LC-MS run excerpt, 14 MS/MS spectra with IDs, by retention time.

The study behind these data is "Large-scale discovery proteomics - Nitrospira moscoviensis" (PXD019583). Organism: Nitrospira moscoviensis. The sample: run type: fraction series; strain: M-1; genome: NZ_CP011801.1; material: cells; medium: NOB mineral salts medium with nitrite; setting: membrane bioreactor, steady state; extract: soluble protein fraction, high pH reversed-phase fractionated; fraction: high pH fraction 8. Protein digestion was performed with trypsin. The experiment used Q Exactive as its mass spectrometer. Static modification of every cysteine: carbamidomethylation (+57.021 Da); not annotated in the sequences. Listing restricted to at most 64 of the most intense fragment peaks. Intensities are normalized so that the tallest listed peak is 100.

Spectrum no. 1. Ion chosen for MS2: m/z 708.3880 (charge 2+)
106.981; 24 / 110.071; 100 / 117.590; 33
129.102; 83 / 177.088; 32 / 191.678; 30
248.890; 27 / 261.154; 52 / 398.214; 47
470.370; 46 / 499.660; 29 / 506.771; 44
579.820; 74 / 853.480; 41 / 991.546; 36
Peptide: EKPAHALAVTHNK (good)
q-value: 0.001; Protein match: Lipoprotein (NITMOv2_4118, A0A0K2GHS3); Order not shown by the fragments: E1-K2, P3-H5, A6-T10, N12-K13
What each peak is: 261.154 (y2); 398.214 (y3); 853.480 (y8); 579.820 (y11++); 129.102 (y1-H2O); 110.071 (imm. H)

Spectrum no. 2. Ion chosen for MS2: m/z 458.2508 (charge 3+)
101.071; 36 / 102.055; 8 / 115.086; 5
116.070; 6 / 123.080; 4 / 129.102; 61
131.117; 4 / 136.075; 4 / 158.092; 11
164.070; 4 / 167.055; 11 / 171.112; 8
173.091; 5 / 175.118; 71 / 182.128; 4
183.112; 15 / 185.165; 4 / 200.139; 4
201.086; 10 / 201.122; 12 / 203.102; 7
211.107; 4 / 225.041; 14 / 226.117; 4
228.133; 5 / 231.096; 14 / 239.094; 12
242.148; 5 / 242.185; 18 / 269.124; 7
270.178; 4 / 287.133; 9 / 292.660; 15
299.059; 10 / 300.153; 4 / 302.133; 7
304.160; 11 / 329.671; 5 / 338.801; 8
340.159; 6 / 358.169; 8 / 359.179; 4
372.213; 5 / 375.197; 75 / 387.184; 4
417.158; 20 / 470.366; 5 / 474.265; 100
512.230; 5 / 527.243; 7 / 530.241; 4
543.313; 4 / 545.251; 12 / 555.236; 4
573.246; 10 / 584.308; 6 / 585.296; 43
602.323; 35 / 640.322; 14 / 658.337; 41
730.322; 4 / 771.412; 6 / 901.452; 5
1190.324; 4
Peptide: IKTEADIQVAER (firm)
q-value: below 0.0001; Protein match: Periplasmic heavy metal sensor (NITMOv2_3763, A0A0K2GH25); Order not shown by the fragments: I1-K2, T3-A5
What each peak is: 175.118 (y1); 304.160 (y2); 375.197 (y3); 474.265 (y4); 602.323 (y5); 242.185 (b2); 543.313 (b5); 658.337 (b6); 329.671 (b6++); 158.092 (y1-NH3); 287.133 (y2-NH3); 358.169 (y3-NH3); 584.308 (y5-H2O); 585.296 (y5-NH3); 292.660 (y5-H2O++); 640.322 (b6-H2O); 171.112 (int(VA)); 173.091 (int(EA-CO)); 200.139 (int(QV-CO)); 201.086 (int(EA)); 203.102 (int(TE-CO)); 228.133 (int(QV)); 231.096 (int(TE)); 242.148 (int(IQ)); 300.153 (int(ADI)); 302.133 (int(TEA)); 417.158 (int(TEAD)); 101.071 (imm. Q); 102.055 (imm. E)

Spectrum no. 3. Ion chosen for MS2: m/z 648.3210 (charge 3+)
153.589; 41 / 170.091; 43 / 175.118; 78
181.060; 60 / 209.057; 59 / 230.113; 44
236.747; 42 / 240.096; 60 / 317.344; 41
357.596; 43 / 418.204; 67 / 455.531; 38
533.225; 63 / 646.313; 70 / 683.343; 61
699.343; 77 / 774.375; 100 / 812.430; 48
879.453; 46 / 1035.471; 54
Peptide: QERPSTLTQQQLDQDR (good)
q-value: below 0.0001; Protein match: TonB-dependent receptor (NITMOv2_1614, A0A0K2GAR6); Order not shown by the fragments: Q1-T6, T8-Q10, Q14-D15
What each peak is: 175.118 (y1); 418.204 (y3); 533.225 (y4); 646.313 (y5); 774.375 (y6); 699.343 (b6); 812.430 (b7); 240.096 (b2-H2O); 230.113 (a2)

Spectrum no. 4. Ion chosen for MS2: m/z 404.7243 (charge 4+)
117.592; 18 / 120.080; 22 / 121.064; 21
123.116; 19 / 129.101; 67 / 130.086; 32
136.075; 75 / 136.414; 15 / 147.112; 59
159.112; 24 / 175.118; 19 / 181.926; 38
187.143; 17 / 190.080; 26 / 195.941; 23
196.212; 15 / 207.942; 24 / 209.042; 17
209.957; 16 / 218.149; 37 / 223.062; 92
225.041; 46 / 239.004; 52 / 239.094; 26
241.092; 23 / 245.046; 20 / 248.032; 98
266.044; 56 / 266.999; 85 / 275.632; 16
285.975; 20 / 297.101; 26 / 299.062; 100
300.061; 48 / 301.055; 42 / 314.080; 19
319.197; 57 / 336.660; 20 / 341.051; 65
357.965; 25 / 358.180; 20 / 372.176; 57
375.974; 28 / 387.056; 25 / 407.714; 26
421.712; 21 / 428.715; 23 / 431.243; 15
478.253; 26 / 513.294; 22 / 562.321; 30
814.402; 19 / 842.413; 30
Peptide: AGKDHYAVLVGSVTAK (firm)
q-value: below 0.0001; Protein match: Penicillin-binding protein 1A (mrcA, A0A0K2GID9); Order not shown by the fragments: A1-Y6, G11-V13
What each peak is: 147.112 (y1); 218.149 (y2); 319.197 (y3); 562.321 (y6); 336.660 (b6++); 372.176 (b7++); 842.413 (b8); 421.712 (b8++); 478.253 (b9++); 129.101 (y1-H2O); 130.086 (y1-NH3); 120.080 (b3-H2O++); 136.075 (imm. Y)

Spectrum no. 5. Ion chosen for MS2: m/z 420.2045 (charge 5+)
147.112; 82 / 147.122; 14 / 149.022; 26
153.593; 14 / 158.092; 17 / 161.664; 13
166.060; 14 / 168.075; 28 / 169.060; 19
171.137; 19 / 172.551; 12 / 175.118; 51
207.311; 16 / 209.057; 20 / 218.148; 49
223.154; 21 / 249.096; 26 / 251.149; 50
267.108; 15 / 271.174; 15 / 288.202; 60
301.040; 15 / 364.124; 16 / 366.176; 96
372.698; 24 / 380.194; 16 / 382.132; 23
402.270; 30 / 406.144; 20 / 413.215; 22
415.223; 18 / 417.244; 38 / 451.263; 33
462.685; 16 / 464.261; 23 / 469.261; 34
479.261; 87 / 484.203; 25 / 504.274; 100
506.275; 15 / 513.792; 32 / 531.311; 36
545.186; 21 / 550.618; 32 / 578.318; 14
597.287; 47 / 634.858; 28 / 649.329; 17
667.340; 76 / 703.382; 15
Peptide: QGMMDEHIEVGHRFPSVK (good)
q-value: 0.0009; Protein match: Chlorite dismutase (cld2, A0A0K2GDB5); Order not shown by the fragments: Q1-M4, D5-E6, G11-V17
What each peak is: 147.112 (y1); 464.261 (y8++); 513.792 (y9++); 578.318 (y10++); 634.858 (y11++); 703.382 (y12++); 469.261 (y12+++); 550.618 (y14+++); 168.075 (b2-H2O); 169.060 (b2-NH3); 545.186 (b5-H2O); 406.144 (b7-H2O++); 462.685 (b8-H2O++); 158.092 (a2); 364.124 (int(DEH-H2O)); 380.194 (int(EHI)); 382.132 (int(DEH))
Looks chimeric with: LHDIIYSELR/3 at m/z 420.23, with 175.118 (y1); 251.149 (b2); 288.202 (y2); 366.176 (b3); 417.244 (y3); 479.261 (b4); 504.274 (y4); 667.340 (y5)

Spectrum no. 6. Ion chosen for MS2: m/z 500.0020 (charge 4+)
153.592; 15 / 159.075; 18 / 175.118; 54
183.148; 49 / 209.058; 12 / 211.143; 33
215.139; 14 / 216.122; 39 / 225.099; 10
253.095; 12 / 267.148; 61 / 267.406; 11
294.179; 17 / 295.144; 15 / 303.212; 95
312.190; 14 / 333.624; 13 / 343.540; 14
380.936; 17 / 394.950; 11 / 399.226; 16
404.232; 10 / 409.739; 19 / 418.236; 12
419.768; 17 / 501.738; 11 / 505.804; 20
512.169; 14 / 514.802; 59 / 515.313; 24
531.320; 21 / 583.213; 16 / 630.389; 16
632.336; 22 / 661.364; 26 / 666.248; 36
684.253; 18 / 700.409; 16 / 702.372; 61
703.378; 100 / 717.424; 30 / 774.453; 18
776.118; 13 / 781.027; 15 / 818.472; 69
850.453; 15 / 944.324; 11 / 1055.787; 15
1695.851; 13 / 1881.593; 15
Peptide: GDDHSATVDAPLTSVIDKR (firm)
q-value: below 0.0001; Protein match: Glyceraldehyde-3-phosphate dehydrogenase (gapA, A0A0K2G8Y1); Order not shown by the fragments: G1-S5, V8-A10, P11-L12
What each peak is: 175.118 (y1); 303.212 (y2); 418.236 (y3); 531.320 (y4); 630.389 (y5); 717.424 (y6); 818.472 (y7); 409.739 (y7++); 514.802 (y9++); 343.540 (y9+++); 512.169 (b5); 583.213 (b6); 684.253 (b7); 505.804 (y9-H2O++); 666.248 (b7-H2O); 333.624 (b7-H2O++); 159.075 (int(SA)); 183.148 (int(PL-CO)); 211.143 (int(PL)); 215.139 (int(LT)); 225.099 (int(HS)); 294.179 (int(PLT-H2O)); 312.190 (int(PLT))

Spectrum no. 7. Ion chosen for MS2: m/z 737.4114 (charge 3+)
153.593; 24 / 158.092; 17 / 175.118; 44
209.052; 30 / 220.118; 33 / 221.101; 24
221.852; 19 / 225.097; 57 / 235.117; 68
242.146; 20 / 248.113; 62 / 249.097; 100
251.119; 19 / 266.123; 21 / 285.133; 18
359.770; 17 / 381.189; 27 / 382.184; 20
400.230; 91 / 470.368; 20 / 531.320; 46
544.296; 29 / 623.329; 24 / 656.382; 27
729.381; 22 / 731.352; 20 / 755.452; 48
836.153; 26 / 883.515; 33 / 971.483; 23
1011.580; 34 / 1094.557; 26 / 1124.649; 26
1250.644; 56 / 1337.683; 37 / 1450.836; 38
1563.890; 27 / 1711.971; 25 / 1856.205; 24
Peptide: QHPHFLGAVVLQQVQKPAGR (good)
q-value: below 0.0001; Protein match: DUF262 domain-containing protein (NITMOv2_3340, A0A0K2GFJ8); Order not shown by the fragments: Q1-H2, P3-L6, G7-V10, Q15-K16, P17-G19
What each peak is: 175.118 (y1); 400.230 (y4); 656.382 (y6); 755.452 (y7); 883.515 (y8); 1011.580 (y9); 1124.649 (y10); 1450.836 (y14); 266.123 (b2); 158.092 (y1-NH3); 248.113 (b2-H2O); 249.097 (b2-NH3); 235.117 (int(HP)); 285.133 (int(HF)); 382.184 (int(PHF)); 623.329 (int(PHFLGA))

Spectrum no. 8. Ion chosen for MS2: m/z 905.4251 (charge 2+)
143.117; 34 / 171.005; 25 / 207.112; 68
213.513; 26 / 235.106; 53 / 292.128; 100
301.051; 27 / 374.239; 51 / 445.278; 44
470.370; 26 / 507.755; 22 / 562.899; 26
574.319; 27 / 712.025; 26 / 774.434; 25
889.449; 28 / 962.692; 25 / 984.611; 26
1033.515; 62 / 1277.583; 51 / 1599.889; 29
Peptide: AYGLQDEGSDTVEANLK (firm)
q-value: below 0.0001; Protein match: Riboflavin biosynthesis protein RibBA (ribBA, A0A0K2G9V5); Order not shown by the fragments: A1-Y2, L4-Q5, D6-E7, G8-D10, T11-V12, N15-K17
What each peak is: 374.239 (y3); 445.278 (y4); 574.319 (y5); 774.434 (y7); 1033.515 (y10); 1277.583 (y12); 235.106 (b2); 292.128 (b3); 207.112 (a2)

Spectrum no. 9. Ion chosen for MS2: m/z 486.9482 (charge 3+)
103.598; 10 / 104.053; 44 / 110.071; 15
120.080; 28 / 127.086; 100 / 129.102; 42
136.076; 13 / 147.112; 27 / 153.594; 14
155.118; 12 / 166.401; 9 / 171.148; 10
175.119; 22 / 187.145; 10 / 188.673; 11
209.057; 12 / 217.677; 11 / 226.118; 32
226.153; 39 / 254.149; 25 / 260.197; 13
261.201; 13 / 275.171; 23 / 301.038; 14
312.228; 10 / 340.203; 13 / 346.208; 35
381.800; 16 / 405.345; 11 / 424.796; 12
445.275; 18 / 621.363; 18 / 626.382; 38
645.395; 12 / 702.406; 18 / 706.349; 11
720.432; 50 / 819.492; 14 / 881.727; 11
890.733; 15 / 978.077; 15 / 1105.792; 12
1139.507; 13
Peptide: KVVALDMGSLVAGAK (firm)
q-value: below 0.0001; Protein match: Chaperone protein ClpB (clpB, A0A0K2GCG7); Order not shown by the fragments: K1-D6, S9-L10, G13-A14
What each peak is: 147.112 (y1); 275.171 (y3); 346.208 (y4); 445.275 (y5); 645.395 (y7); 702.406 (y8); 626.382 (b6); 129.102 (y1-H2O); 155.118 (b3-H2O++); 104.053 (imm. M)

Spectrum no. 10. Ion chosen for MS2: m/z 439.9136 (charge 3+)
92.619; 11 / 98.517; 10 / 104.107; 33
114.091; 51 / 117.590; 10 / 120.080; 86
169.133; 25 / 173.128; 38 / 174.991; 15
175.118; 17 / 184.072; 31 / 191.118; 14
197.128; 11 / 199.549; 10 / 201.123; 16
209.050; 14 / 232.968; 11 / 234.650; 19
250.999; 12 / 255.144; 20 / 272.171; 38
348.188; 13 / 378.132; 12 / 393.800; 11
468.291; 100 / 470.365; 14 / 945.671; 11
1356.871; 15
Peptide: SLFAQFGVPVPR (good)
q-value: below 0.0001; Protein match: Succinate--CoA ligase [ADP-forming] subunit beta (sucC, A0A0K2G945); Order not shown by the fragments: S1-L2, A4-V8, P9-V10
What each peak is: 175.118 (y1); 272.171 (y2); 468.291 (y4); 234.650 (y4++); 201.123 (b2); 348.188 (b3); 255.144 (y2-NH3); 173.128 (a2); 169.133 (int(VP-CO)); 197.128 (int(VP)); 120.080 (imm. F)

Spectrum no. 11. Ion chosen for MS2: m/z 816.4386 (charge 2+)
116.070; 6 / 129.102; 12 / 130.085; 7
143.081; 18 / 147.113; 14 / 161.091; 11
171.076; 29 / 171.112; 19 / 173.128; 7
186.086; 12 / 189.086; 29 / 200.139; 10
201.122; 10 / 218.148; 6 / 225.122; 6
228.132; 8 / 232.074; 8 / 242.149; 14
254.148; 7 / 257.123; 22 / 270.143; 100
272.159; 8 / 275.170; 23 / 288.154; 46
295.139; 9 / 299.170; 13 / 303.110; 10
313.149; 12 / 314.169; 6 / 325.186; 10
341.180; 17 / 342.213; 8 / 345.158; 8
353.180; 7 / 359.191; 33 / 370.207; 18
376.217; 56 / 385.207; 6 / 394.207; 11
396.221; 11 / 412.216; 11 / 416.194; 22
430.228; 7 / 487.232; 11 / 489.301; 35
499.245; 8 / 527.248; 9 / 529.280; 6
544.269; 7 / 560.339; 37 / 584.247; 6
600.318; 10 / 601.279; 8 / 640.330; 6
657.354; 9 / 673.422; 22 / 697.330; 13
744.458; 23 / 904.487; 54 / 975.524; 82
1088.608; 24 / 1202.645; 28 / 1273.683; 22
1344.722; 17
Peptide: STVAANLACALALTGAK (firm)
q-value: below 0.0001; Protein match: Iron-sulfur cluster carrier protein (mrp, A0A0K2GD16); Order not shown by the fragments: S1-T2
What each peak is: 147.113 (y1); 218.148 (y2); 275.170 (y3); 376.217 (y4); 489.301 (y5); 560.339 (y6); 673.422 (y7); 744.458 (y8); 904.487 (y9); 975.524 (y10); 1088.608 (y11); 1202.645 (y12); 1273.683 (y13); 1344.722 (y14); 189.086 (b2); 288.154 (b3); 359.191 (b4); 430.228 (b5); 544.269 (b6); 657.354 (b7); 129.102 (y1-H2O); 130.085 (y1-NH3); 200.139 (y2-H2O); 201.122 (y2-NH3); 171.076 (b2-H2O); 270.143 (b3-H2O); 341.180 (b4-H2O); 412.216 (b5-H2O); 527.248 (b6-NH3); 640.330 (b7-NH3); 161.091 (a2); 143.081 (int(AA)); 171.112 (int(VA)); 186.086 (int(AN)); 228.132 (int(NL)); 232.074 (int(AC)); 242.149 (int(VAA)); 254.148 (int(TVA-H2O)); 257.123 (int(AAN)); 272.159 (int(TVA)); 299.170 (int(ANL)); 303.110 (int(ACA)); 345.158 (int(LAC)); 370.207 (int(AANL)); 416.194 (int(LACA))

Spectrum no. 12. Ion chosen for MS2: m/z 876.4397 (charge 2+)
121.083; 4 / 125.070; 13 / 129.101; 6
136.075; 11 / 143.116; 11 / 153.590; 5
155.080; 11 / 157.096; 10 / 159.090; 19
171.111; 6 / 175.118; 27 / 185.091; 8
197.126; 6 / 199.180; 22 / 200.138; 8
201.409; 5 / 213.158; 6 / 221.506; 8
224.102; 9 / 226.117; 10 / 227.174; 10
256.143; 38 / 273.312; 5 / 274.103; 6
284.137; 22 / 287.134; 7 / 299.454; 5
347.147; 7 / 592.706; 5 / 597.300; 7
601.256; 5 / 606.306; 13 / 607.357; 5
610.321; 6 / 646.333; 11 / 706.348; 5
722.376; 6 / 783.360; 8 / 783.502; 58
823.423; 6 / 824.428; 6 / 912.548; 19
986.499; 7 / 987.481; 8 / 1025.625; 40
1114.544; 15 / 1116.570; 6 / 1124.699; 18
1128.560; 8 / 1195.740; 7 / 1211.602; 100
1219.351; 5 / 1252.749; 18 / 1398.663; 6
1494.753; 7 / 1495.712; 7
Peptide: GLSPWPGAYTFLSAER (firm)
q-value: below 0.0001; Protein match: Methionyl-tRNA formyltransferase (fmt, A0A0K2G7B3); Order not shown by the fragments: G1-L2, P4-W5, G7-A8, F11-E15
What each peak is: 175.118 (y1); 722.376 (y6); 823.423 (y7); 986.499 (y8); 1114.544 (y10); 1211.602 (y11); 606.306 (y11++); 1494.753 (y13); 171.111 (b2); 287.134 (y2-NH3); 597.300 (y11-H2O++); 143.116 (a2); 226.117 (int(PGA)); 136.075 (imm. Y); 159.090 (imm. W); 824.428 (y7 isotope)
Looks chimeric with: LIDGTGAVLEPATLLIR/2 at m/z 876.51, with 227.174 (b2); 783.502 (y7); 912.548 (y8); 1025.625 (y9); 1124.699 (y10); 1195.740 (y11)

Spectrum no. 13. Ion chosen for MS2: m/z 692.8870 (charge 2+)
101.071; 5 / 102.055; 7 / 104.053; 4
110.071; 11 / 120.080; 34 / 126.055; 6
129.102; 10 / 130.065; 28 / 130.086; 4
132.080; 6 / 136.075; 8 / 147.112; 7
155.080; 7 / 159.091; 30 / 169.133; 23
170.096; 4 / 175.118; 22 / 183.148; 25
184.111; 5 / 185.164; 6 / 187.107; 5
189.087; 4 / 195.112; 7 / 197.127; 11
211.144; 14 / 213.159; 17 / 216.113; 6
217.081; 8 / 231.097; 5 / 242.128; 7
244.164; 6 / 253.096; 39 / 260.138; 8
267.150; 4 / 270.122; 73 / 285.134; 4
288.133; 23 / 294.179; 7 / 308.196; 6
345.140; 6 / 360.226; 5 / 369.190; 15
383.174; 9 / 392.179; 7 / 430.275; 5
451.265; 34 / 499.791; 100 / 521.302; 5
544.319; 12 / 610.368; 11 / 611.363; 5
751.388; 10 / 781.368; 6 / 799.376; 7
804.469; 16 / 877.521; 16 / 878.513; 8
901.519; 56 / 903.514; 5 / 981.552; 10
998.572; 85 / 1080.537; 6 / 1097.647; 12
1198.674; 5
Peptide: WTVPPIFNALAR (firm)
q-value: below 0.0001; Protein match: Phosphoribosylformylglycinamidine cyclo-ligase (purM, A0A0K2G9D1); Order not shown by the fragments: W1-T2, I6-F7, A9-A11
What each peak is: 175.118 (y1); 430.275 (y4); 544.319 (y5); 804.469 (y7); 901.519 (y8); 451.265 (y8++); 998.572 (y9); 499.791 (y9++); 1097.647 (y10); 288.133 (b2); 981.552 (y9-NH3); 270.122 (b2-H2O); 369.190 (b3-H2O); 260.138 (a2); 169.133 (int(VP-CO)); 183.148 (int(PI-CO)); 195.112 (int(PP)); 197.127 (int(VP)); 211.144 (int(PI)); 294.179 (int(VPP)); 308.196 (int(PPI)); 120.080 (imm. F); 159.091 (imm. W)

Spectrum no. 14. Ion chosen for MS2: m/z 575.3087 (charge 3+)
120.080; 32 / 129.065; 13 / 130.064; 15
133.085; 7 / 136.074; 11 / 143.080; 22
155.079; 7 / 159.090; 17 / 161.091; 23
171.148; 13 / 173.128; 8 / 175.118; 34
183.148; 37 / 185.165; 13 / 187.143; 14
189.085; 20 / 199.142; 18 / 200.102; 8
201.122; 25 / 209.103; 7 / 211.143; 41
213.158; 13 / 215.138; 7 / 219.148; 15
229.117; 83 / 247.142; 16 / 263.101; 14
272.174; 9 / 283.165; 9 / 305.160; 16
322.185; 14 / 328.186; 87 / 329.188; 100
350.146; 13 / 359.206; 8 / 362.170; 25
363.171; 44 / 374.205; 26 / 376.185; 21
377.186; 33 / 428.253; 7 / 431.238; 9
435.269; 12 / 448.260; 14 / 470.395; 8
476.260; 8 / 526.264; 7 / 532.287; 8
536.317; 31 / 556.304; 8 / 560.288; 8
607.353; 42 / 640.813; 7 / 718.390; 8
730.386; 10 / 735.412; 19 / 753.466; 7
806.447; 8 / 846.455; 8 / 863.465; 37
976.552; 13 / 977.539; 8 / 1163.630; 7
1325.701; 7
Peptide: STPLYWLGAQATLFR (firm)
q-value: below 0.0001; Protein match: Iron(III) dicitrate transport protein FecA (fecA, A0A0K2G9R9); Order not shown by the fragments: S1-T2, P3-L4, Y5-W6
What each peak is: 175.118 (y1); 322.185 (y2); 435.269 (y3); 536.317 (y4); 607.353 (y5); 735.412 (y6); 806.447 (y7); 863.465 (y8); 976.552 (y9); 1325.701 (y11); 189.085 (b2); 305.160 (y2-NH3); 718.390 (y6-NH3); 359.206 (y6-H2O++); 161.091 (a2); 374.205 (int(PLY)); 560.288 (int(PLYW)); 730.386 (int(PLYWLG)); 120.080 (imm. F); 136.074 (imm. Y); 159.090 (imm. W)